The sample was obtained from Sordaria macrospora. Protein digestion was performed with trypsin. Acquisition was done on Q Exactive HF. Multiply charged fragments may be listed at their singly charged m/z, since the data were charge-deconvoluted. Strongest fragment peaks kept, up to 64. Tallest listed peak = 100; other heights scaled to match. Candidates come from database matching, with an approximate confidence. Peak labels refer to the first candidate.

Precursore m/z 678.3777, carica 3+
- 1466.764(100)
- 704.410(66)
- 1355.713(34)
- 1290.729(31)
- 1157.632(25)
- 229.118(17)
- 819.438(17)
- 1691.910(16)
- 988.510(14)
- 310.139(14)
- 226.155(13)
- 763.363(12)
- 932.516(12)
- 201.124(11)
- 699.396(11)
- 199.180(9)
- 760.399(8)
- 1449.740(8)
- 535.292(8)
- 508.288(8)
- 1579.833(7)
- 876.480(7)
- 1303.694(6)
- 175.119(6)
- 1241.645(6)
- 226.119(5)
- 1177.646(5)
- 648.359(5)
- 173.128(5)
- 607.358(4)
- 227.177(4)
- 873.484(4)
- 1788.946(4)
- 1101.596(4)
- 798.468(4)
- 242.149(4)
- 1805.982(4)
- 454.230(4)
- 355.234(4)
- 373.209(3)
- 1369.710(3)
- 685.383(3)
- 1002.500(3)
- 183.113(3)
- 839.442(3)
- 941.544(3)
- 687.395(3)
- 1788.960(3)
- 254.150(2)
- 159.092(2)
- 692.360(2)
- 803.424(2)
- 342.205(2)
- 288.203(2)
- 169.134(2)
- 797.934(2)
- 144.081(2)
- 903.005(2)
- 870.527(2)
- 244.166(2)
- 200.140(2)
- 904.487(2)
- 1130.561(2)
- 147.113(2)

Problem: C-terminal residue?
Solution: That is arginine (R).

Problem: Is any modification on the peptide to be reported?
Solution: No, nothing to report.

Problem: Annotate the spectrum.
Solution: y13+ (1466.764); y6+ (704.410); y10+ (1157.632); b2+ (229.118); y7+ (819.438); y15+ (1691.910); PPD internal (310.139); PK internal (226.155); y8+ (932.516); a2+ (201.124); y13-NH3+ (1449.740); PKPPD internal (535.292); y4+ (508.288); b8+ (876.480); y1+ (175.119); PQ internal (226.119); y5+ (607.358); b10+ (1101.596); QL internal (242.149); DPQL internal (454.230); y12+ (1369.710); PVG internal (254.150); b3+ (342.205); y2+ (288.203); y14++ (797.934); y16++ (903.005)

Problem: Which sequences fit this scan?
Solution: IDIPKPPDPQLDPVGYLR
Estimated probability: 0.90

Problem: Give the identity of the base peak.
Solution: m/z 1466.764 is labelled y13+, which refers to the last 13 residues (PPDPQLDPVGYLR), charge 1+.

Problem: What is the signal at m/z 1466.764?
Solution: It is y13+ at m/z 1466.764: the last 13 residues (PPDPQLDPVGYLR), charge 1+.